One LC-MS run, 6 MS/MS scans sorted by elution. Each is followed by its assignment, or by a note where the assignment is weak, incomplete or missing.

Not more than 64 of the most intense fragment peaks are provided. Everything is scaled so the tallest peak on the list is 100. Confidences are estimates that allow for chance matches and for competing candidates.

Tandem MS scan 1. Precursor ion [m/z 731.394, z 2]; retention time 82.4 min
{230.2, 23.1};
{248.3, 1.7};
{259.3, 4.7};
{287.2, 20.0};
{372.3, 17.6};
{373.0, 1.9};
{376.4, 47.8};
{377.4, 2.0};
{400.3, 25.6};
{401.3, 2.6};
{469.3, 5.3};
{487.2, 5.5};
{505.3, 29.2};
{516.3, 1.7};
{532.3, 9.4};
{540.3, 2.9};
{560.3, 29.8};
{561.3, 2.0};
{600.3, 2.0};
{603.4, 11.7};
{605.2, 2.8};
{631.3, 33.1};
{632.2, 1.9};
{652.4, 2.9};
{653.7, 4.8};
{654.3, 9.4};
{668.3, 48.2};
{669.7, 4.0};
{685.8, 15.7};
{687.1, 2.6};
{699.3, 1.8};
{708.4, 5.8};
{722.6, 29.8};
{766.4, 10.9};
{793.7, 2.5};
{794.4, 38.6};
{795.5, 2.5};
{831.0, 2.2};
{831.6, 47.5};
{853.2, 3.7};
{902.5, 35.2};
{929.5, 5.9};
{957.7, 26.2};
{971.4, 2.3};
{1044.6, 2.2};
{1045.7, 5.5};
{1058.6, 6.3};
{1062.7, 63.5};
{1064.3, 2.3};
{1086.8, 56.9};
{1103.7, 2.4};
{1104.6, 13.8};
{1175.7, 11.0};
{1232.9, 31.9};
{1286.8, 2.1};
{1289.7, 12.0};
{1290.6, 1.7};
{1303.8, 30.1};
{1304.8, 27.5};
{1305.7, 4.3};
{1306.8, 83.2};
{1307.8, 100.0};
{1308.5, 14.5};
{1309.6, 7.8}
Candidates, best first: {"(+229.16)-GIC(+57.02)AYYQ(+0.98)K(+229.16)": "99%"}
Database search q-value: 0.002
Residues whose order the peaks leave open: none
Assignments: 376.4 y1 +K(+229.16), 505.3 y2 +Q(+0.98), 668.3 y3 +Y, 831.6 y4 +Y, 902.5 y5 +A, 1062.7 y6 +C(+57.02), 1175.7 y7 +I, 287.2 b1 +(+229.16)-G, 400.3 b2 +I, 560.3 b3 +C(+57.02), 631.3 b4 +A, 794.4 b5 +Y, 957.7 b6 +Y, 1044.6 y6-H2O, 259.3 a1, 372.3 a2, 603.4 a4, 766.4 a5, 929.5 a6, 1058.6 a7, 722.6 p-H2O(2+), 377.4 y1+i, 401.3 b2+i, 561.3 b3+i, 632.2 b4+i, 795.5 b5+i

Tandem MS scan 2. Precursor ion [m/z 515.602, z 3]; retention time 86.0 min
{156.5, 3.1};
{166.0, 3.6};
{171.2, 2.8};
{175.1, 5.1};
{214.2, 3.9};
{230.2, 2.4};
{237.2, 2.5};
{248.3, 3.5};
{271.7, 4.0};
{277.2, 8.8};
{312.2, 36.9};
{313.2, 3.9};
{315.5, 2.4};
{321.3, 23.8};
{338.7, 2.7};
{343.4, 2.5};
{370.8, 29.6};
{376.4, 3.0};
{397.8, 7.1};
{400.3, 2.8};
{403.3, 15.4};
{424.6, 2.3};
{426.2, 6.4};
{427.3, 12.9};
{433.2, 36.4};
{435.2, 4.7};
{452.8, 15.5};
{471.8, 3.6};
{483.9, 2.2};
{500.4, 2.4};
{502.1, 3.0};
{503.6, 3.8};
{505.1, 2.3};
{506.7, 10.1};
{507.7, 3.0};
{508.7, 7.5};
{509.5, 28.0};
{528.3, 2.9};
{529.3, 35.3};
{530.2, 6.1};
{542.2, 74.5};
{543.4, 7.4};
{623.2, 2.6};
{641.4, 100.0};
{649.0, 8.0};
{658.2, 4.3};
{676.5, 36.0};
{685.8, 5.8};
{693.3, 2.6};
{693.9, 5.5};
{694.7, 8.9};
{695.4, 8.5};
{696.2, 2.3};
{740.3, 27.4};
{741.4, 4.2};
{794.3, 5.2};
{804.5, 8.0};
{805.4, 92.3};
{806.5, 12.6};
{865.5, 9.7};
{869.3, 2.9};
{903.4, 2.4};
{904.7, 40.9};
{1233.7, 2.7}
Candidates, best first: {"(+229.16)-IGEFEVVDDHR": "99%"}
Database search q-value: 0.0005
Residues whose order the peaks leave open: none
Assignments: 175.1 y1 +R, 312.2 y2 +H, 427.3 y3 +D, 542.2 y4 +D, 271.7 y4(2+), 641.4 y5 +V, 321.3 y5(2+), 740.3 y6 +V, 370.8 y6(2+), 435.2 y7(2+) +E, 508.7 y8(2+) +F, 343.4 b1 +(+229.16)-I, 400.3 b2 +G, 529.3 b3 +E, 676.5 b4 +F, 805.4 b5 +E, 403.3 b5(2+), 904.7 b6 +V, 452.8 b6(2+), 1233.7 b9 +VDD, 530.2 b3+i, 543.4 y4+i, 741.4 y6+i, 806.5 b5+i

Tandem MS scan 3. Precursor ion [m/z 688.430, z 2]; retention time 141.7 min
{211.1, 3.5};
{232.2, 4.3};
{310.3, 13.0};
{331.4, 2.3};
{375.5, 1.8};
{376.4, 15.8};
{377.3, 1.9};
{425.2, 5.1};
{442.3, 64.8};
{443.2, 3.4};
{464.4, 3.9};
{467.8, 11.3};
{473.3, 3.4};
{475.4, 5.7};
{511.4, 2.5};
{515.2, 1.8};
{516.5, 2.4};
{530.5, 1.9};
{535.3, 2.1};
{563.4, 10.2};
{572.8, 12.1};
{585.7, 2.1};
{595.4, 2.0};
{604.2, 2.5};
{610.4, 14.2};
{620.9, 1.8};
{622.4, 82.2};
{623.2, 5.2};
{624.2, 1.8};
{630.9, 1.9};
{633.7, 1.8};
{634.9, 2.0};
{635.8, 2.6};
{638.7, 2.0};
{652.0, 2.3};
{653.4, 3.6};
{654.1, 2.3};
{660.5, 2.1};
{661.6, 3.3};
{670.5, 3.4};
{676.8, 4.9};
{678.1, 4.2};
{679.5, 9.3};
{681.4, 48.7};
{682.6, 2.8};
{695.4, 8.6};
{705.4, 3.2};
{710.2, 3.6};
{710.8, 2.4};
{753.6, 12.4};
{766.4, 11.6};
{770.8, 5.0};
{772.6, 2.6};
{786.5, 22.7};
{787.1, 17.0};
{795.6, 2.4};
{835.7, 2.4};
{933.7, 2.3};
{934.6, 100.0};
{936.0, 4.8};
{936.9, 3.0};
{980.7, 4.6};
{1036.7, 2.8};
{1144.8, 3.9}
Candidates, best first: {"(+229.16)-APLVAPGVPLVN": "99%"}
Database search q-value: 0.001
Residues whose order the peaks leave open: A1-L3, P6-G7, P9-L10, V11-N12
Assignments: 232.2 y2 +VN, 442.3 y4 +PL, 695.4 y7 +PGV, 766.4 y8 +A, 511.4 b3 +(+229.16)-APL, 610.4 b4 +V, 681.4 b5 +A, 835.7 b7 +PG, 934.6 b8 +V, 1144.8 b10 +PL, 425.2 y4-NH3, 653.4 a5, 679.5 p-H2O(2+), 443.2 y4+i

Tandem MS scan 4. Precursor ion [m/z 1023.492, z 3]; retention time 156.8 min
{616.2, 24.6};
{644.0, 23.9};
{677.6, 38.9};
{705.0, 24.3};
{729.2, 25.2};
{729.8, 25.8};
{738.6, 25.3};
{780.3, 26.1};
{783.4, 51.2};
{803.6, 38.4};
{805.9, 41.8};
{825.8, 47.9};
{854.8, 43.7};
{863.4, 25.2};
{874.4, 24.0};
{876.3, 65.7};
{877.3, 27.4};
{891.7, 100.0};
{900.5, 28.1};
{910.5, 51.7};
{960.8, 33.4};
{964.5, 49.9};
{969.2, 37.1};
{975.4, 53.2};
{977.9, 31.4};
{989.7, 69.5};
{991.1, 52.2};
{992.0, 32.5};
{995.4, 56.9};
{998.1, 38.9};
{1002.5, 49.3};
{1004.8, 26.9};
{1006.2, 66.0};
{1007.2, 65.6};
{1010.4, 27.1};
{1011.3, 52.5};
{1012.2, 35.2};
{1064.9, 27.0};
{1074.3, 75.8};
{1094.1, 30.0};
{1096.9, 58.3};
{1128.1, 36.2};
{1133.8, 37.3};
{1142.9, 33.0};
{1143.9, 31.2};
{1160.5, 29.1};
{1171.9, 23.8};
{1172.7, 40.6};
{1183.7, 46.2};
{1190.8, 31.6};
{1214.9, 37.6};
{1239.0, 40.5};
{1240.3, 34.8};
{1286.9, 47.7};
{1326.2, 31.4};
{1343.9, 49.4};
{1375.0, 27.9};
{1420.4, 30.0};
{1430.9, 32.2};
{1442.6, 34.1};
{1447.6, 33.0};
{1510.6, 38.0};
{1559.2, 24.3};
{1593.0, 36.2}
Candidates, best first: {"ERYPWC(+57.02)EMAESATNGPTVLFLQELAR": "90%"}
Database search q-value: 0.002
Residues whose order the peaks leave open: E1-A12, P16-T17, L19-L21, Q22-R26
Assignments: 616.2 y5, 989.7 y8 +LFL, 1286.9 y11 +PTV, 644.0 y11(2+), 1343.9 y12 +G, 729.8 y13(2+) +N, 1559.2 y14 +T, 780.3 y14(2+), 1510.6 b12, 863.4 b14(2+) +TN, 991.1 b17(2+) +GPT, 1171.9 y10-H2O, 874.4 b6-H2O

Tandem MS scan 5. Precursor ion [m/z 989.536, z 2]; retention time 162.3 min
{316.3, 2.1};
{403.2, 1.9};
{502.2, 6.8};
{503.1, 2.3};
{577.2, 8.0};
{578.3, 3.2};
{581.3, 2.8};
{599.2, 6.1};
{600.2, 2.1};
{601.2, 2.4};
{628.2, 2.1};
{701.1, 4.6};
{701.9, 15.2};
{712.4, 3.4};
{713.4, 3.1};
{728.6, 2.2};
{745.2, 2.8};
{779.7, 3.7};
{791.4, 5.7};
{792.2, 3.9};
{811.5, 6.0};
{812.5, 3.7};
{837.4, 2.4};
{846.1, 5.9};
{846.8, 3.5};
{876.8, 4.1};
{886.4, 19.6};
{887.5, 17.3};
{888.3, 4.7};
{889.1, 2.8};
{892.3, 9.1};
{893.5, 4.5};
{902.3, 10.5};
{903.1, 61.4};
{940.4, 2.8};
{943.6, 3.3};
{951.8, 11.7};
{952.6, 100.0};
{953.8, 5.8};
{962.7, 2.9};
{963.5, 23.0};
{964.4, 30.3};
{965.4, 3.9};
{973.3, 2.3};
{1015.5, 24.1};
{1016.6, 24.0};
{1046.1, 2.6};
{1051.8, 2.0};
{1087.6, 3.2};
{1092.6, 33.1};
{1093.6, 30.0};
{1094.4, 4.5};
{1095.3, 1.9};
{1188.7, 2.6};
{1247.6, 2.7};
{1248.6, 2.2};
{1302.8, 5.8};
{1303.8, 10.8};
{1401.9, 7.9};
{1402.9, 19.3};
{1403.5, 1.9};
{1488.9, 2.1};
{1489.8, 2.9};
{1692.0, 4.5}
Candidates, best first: {"(+229.16)-GILDYTAEPIVSSDIVG": "99%"}
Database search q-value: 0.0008
Residues whose order the peaks leave open: I2-D4, P9-I10, D14-G17
Assignments: 403.2 y4, 577.2 y6 +SS, 886.4 y9 +PIV, 1015.5 y10 +E, 1692.0 y16, 628.2 b4, 791.4 b5 +Y, 892.3 b6 +T, 963.5 b7 +A, 1092.6 b8 +E, 1302.8 b10 +PI, 1401.9 b11 +V, 1488.9 b12 +S, 578.3 y6+i

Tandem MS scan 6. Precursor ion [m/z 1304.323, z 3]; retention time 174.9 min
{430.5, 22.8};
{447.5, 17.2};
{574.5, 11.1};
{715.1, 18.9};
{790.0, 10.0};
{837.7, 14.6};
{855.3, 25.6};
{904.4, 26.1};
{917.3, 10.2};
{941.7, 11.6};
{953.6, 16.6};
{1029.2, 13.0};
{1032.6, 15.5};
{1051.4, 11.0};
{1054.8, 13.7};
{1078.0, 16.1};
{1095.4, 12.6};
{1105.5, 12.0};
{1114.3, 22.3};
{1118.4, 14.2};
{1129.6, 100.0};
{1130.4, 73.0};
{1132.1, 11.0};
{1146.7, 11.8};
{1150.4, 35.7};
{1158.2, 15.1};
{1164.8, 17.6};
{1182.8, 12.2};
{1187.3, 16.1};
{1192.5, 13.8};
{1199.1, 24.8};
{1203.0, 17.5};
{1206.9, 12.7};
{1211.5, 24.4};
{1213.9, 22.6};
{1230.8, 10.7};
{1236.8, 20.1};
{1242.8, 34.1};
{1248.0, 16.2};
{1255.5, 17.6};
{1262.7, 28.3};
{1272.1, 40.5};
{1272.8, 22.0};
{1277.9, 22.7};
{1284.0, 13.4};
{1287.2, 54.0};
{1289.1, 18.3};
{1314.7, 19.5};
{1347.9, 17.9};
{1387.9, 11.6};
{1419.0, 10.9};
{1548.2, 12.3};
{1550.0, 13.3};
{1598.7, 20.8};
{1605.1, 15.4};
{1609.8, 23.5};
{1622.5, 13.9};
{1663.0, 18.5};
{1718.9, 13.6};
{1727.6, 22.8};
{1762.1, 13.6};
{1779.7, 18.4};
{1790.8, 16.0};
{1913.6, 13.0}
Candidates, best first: {"(+229.16)-GTAQQPEIYFQLLEASNNEYAALPEIVQEQMR with an M+1 precursor": "60%", "(+229.16)-GTAQQPEIYFQLLEASN(+0.98)NEYAALPEIVQEQMR": "20%", "anything else": "20%"}
The 1 Da shift has two readings: isotope or deamidation.
Assignments for the first candidate: 1032.6 y8, 1129.6 y9 +P, 1242.8 y10 +L, 1790.8 y15, 1550.0 y26(2+), 1598.7 y27(2+) +P, 1762.1 y30(2+) +AQQ, 1054.8 b8, 1718.9 b13

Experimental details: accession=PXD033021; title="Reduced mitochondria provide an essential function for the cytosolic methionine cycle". Taxon: Paratrimastix pyriformis. The sample: material: cells; tmt channels: differential centrifugation subcellular fractions (LOPIT). Digestion of the proteins employed trypsin. Mass spectrometer: Orbitrap Fusion. Fragmentation method: CID. Fragment m/z values are accurate only to about 0.5.